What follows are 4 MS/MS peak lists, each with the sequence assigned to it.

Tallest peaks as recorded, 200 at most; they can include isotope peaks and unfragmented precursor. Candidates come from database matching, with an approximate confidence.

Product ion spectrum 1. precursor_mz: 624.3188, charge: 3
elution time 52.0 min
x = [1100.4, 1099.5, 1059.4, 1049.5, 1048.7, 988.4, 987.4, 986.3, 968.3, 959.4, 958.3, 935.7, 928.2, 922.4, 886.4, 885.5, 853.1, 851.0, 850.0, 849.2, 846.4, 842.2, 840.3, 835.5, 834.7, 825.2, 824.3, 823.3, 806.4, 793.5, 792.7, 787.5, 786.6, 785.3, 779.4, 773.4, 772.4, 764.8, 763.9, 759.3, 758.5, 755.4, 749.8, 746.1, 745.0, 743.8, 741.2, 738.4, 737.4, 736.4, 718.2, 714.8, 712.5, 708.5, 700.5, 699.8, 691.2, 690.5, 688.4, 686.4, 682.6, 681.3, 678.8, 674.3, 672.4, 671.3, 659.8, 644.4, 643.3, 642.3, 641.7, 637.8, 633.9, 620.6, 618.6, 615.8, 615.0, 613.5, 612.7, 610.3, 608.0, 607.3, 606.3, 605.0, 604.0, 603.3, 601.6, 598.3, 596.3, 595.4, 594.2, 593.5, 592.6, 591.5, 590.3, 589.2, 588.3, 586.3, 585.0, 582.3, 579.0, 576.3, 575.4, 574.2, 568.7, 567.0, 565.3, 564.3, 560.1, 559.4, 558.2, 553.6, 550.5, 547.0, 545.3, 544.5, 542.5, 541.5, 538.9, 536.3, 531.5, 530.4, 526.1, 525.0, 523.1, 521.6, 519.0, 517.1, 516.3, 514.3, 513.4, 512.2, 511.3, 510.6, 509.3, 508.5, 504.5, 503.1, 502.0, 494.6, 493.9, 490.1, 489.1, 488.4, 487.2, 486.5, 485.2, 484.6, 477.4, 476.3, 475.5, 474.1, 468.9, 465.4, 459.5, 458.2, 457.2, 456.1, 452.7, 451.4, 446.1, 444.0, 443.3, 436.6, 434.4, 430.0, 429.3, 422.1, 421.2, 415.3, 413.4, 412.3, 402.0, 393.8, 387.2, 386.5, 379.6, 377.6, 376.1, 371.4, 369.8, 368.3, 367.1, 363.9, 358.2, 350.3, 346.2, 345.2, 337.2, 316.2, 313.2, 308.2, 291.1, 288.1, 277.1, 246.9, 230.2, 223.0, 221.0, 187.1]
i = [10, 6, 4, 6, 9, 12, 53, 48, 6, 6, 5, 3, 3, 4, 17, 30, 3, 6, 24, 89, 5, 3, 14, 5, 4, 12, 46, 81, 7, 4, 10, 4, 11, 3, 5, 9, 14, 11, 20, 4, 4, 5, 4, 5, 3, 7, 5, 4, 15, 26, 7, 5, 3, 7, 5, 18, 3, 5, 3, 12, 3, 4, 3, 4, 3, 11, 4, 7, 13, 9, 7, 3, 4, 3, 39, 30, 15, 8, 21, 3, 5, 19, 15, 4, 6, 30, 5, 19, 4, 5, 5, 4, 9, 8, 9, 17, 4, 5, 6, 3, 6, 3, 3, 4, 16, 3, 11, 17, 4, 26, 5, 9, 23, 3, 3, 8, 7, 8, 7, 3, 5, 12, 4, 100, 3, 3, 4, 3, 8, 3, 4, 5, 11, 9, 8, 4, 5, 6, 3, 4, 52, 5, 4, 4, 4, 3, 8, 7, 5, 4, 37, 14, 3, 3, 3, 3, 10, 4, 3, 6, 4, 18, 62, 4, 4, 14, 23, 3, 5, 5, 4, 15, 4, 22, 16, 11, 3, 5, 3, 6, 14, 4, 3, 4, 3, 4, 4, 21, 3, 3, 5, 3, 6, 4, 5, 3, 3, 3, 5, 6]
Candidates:
* VK[TMT6plex]GEEIYSM[Oxidation]DEGIR (high)
Identified fragments:
| m/z | ion |
|---|---|
| 345.2 | y3 |
| 412.3 | y7++ |
| 429.3 | a2 |
| 443.3 | b6++ |
| 457.2 | y4-NH3 or b2 |
| 493.9 | y8++ |
| 525.0 | b7++ |
| 550.5 | y9++ |
| 559.4 | b8-H2O++ |
| 589.2 | y5 |
| 590.3 | y5 isotope |
| 615.0 | y10++ |
| 618.6 | precursor-H2O+++ |
| 642.3 | b9++ |
| 643.3 | b4 |
| 644.4 | b4 isotope |
| 736.4 | y6 |
| 737.4 | y6 isotope |
| 763.9 | b11++ |
| 772.4 | b5 |
| 773.4 | b5 isotope |
| 823.3 | y7 |
| 824.3 | y7 isotope |
| 849.2 | b13++ |
| 885.5 | b6 |
| 986.3 | y8 |
| 1048.7 | b7 |
| 1049.5 | b7 isotope |
| 1099.5 | y9 |

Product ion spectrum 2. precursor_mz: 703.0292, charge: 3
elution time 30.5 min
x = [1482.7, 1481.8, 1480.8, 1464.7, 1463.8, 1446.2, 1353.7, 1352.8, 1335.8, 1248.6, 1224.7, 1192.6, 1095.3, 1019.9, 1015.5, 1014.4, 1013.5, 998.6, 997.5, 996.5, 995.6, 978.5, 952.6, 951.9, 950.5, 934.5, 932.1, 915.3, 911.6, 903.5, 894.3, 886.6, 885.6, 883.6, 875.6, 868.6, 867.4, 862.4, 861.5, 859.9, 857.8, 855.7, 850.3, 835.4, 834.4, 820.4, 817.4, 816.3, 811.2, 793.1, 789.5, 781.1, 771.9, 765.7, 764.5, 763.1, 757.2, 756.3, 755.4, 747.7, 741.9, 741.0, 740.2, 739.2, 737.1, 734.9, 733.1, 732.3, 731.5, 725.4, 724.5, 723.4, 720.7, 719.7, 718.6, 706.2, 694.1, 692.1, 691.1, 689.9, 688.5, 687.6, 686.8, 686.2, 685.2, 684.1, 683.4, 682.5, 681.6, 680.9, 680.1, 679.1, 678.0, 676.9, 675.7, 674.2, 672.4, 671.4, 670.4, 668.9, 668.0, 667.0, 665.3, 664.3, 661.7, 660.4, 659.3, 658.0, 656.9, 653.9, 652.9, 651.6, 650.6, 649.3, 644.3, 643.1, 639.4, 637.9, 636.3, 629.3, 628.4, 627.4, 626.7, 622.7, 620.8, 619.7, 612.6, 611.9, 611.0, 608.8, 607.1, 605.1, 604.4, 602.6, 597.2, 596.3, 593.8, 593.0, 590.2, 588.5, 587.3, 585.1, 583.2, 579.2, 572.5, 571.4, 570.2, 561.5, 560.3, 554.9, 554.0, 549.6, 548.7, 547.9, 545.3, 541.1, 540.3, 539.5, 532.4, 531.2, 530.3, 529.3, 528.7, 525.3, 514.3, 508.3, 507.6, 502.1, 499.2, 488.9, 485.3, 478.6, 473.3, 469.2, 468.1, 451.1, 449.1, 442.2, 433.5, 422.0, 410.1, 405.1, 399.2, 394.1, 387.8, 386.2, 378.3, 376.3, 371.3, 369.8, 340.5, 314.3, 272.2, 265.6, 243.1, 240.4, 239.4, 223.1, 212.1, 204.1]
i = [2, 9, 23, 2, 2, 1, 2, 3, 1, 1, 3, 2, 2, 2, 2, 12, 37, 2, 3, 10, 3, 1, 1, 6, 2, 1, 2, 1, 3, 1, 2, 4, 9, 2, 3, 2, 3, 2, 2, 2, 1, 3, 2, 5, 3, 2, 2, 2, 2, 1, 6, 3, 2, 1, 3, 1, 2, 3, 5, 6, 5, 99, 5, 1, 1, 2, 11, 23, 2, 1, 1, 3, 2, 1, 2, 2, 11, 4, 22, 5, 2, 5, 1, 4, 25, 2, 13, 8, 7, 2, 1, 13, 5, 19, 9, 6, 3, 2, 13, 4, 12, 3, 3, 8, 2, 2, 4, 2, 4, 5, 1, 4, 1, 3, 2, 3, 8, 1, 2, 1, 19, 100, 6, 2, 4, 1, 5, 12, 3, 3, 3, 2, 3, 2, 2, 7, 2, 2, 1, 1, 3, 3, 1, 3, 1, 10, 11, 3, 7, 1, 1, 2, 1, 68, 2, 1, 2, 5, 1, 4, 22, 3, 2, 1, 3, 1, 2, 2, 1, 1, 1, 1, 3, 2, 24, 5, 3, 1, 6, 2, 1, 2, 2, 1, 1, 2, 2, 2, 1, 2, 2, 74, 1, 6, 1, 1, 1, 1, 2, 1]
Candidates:
* LGTNQENQQPNQQPPGK[TMT6plex] (high)
Identified fragments:
| m/z | ion |
|---|---|
| 314.3 | y4++ |
| 376.3 | y1 |
| 514.3 | b5 |
| 530.3 | y3 |
| 531.2 | y3 isotope |
| 547.9 | y8++ |
| 611.9 | y9++ |
| 627.4 | y4 |
| 628.4 | y4 isotope |
| 668.0 | b12-H2O++ |
| 675.7 | y10++ |
| 676.9 | b12++ |
| 733.1 | y11++ |
| 741.0 | b13++ |
| 755.4 | y5 |
| 861.5 | y13++ |
| 885.6 | b8 |
| 886.6 | b8 isotope |
| 996.5 | b9-NH3 |
| 1013.5 | b9 |
| 1014.4 | b9 isotope |
| 1224.7 | b11 |
| 1352.8 | b12 |
| 1353.7 | b12 isotope |
| 1480.8 | b13 |
| 1481.8 | b13 isotope |

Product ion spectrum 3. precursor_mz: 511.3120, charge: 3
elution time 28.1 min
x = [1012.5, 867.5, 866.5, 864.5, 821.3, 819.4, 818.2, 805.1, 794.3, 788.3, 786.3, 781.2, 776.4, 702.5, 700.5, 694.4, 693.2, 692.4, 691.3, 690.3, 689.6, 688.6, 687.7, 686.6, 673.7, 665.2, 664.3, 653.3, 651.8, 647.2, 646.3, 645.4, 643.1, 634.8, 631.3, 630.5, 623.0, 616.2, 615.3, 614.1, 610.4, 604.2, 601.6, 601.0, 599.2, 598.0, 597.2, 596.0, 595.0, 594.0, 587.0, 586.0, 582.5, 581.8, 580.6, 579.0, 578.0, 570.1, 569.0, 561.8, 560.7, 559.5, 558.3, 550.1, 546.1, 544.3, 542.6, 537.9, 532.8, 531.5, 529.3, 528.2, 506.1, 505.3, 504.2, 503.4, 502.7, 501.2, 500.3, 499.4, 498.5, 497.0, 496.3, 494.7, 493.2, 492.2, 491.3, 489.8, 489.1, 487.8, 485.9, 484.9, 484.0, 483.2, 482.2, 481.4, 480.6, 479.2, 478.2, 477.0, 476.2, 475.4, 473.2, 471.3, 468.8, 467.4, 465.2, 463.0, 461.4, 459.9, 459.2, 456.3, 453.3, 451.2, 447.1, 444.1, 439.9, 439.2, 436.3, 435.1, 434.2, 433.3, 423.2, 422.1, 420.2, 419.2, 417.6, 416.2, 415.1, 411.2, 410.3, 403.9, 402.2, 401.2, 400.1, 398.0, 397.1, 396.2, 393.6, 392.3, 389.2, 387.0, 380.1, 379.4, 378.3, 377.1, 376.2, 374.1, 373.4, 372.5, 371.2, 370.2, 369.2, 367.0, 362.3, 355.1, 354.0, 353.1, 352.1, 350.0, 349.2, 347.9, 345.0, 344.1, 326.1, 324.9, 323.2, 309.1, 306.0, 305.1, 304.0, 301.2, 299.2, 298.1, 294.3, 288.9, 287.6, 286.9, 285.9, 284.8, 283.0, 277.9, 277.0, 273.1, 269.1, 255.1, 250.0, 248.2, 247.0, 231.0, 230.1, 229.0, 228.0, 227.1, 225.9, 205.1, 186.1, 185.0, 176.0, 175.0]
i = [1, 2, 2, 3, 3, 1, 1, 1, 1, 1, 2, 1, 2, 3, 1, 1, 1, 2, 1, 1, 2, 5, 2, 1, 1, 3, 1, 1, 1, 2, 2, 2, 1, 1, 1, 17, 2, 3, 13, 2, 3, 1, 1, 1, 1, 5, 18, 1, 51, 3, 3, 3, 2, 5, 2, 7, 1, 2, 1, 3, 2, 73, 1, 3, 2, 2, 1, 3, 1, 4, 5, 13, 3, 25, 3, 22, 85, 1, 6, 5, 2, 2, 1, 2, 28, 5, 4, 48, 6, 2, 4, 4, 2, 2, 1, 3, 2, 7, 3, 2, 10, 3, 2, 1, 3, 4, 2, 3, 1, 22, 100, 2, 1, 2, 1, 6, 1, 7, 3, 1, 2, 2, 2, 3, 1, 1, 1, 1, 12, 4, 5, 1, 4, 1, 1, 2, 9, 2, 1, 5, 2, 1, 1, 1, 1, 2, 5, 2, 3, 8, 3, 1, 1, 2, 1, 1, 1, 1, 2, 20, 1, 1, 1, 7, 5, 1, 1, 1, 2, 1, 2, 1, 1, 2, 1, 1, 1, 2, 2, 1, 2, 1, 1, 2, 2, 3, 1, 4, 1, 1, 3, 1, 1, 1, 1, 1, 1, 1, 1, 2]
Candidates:
* AGGSAALSPSK[TMT6plex]K[TMT6plex] (high)
Identified fragments:
| m/z | ion |
|---|---|
| 273.1 | b4 |
| 344.1 | b5 |
| 376.2 | y1 |
| 397.1 | y7+++ or b6-H2O |
| 415.1 | b6 |
| 416.2 | b6 isotope |
| 459.2 | y4++ |
| 502.7 | y5++ |
| 505.3 | precursor-H2O+++ |
| 528.2 | b7 |
| 529.3 | b7 isotope |
| 559.5 | y6++ |
| 595.0 | y7++ |
| 597.2 | b8-H2O |
| 615.3 | b8 |
| 616.2 | b8 isotope |
| 630.5 | y8++ |

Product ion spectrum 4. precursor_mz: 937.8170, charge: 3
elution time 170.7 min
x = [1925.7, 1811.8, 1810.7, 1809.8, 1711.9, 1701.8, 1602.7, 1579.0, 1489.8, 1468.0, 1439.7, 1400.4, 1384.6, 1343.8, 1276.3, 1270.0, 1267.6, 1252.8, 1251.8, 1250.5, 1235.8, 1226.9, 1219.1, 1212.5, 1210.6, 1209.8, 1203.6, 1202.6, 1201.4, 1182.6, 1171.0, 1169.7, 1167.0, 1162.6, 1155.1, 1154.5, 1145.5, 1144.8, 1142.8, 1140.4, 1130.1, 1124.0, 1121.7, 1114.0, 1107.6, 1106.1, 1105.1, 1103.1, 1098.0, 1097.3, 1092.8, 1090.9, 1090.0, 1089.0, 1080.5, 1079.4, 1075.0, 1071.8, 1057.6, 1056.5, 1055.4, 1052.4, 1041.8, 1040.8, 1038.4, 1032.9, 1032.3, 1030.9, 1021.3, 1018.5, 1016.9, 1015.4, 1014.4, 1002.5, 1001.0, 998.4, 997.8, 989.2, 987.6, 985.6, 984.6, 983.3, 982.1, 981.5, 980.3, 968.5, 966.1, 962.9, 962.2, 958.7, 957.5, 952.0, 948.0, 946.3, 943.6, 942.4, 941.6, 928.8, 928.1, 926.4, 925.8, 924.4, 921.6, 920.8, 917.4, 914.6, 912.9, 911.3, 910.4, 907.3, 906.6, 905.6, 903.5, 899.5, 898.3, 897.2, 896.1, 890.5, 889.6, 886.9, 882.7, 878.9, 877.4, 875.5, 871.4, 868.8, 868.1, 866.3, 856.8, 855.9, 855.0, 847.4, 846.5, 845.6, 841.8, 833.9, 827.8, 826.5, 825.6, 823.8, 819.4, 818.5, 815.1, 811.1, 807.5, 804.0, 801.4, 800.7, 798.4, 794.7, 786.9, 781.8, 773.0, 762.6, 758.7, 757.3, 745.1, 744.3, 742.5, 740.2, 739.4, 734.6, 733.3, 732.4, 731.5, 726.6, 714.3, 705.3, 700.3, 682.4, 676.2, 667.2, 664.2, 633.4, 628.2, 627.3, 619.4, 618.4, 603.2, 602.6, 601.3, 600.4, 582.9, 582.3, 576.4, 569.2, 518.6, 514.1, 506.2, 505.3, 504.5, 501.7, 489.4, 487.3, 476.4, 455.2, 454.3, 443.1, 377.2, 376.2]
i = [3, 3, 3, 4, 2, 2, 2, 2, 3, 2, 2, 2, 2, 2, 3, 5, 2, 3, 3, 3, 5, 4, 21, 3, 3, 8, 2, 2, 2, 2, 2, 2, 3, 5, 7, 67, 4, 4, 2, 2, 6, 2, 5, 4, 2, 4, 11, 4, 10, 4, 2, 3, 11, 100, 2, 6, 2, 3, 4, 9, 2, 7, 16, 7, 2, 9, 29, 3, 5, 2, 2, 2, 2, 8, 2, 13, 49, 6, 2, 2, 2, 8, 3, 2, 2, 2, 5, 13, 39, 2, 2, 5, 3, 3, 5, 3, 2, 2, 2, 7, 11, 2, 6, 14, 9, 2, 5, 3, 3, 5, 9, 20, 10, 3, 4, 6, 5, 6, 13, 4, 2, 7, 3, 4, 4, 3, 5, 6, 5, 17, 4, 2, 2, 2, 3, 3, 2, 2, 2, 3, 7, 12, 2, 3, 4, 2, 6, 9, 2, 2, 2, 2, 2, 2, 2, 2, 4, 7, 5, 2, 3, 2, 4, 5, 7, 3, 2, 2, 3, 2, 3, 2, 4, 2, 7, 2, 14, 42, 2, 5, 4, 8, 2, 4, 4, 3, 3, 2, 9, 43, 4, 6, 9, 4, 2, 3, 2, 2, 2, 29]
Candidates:
* MVYSTC[Carbamidomethyl]SLNPIEDEAVIASLLEK[TMT6plex] (high)
Identified fragments:
| m/z | ion |
|---|---|
| 376.2 | y1 |
| 377.2 | y1 isotope |
| 487.3 | y2-H2O |
| 505.3 | y2 |
| 506.2 | y2 isotope |
| 582.3 | b5 |
| 618.4 | y3 |
| 619.4 | y3 isotope |
| 731.5 | y4 |
| 818.5 | y5 |
| 819.4 | y5 isotope |
| 855.9 | b15++ |
| 889.6 | y6 |
| 890.5 | y6 isotope |
| 905.6 | b16++ |
| 924.4 | b8-H2O |
| 942.4 | b8 |
| 962.2 | b17++ |
| 983.3 | y16-H2O++ |
| 984.6 | y7-H2O |
| 997.8 | b18++ |
| 1002.5 | y7 |
| 1056.5 | b9 |
| 1057.6 | b9 isotope |
| 1089.0 | b20-H2O++ |
| 1154.5 | b21++ |
| 1809.8 | b16 |
| 1810.7 | b16 isotope |

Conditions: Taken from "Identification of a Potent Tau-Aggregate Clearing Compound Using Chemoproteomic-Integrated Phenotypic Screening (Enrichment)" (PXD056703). The sample was obtained from Homo sapiens. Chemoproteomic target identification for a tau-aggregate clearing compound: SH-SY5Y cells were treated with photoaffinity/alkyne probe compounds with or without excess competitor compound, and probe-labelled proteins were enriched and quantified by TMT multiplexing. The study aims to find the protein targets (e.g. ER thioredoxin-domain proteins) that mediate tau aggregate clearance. Live SH-SY5Y cells treated with probe (5 µM) ± competitor (25 µM) 30 min; lysis, CuAAC click to biotin-azide, MeOH/CHCl3 precipitation, reduction/alkylation, streptavidin enrichment, on-bead trypsin digestion, TMT labelling, fractionation; Orbitrap Fusion Lumos. Sample conditions: strain: SH-SY5Y; material: cell lysate; extract: streptavidin enrichment of probe-labelled proteins. Proteolytic enzyme: trypsin. MS instrument: Orbitrap Fusion Lumos | fragmentation: CID. Fragment m/z values are accurate only to about 0.5.